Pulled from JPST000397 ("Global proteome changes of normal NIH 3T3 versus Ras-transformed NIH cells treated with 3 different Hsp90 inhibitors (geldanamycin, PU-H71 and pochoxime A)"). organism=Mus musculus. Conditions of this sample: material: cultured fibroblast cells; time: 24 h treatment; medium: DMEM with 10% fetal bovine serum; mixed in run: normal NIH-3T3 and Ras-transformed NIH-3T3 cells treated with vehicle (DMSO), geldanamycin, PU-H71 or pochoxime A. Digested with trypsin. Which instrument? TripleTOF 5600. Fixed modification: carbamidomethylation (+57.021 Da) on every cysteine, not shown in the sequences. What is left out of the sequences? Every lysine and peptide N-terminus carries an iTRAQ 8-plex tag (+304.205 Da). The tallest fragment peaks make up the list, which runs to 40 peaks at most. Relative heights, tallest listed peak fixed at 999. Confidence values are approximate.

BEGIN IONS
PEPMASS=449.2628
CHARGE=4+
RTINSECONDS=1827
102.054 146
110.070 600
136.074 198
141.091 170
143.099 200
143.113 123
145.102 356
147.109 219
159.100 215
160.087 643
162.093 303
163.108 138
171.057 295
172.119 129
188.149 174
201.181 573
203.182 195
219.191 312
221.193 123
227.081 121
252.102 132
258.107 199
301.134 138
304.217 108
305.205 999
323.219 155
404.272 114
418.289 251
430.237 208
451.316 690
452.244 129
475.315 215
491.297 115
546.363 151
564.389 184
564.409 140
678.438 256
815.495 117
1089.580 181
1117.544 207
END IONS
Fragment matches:
451.316	y1 +K
564.409	y2 +L
404.272	y4 2+ +SR
418.289	b1 +L
Sequence: LCPPSQSRLK
Estimated probability: 90%
Calculated monoisotopic mass: 1793.0443 Da
Mass error: -12.4 ppm
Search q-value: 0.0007
Taxon: Mus musculus
Precursor neutral mass: 1793.022 Da
Order not shown by the fragments: C2-Q6, S7-R8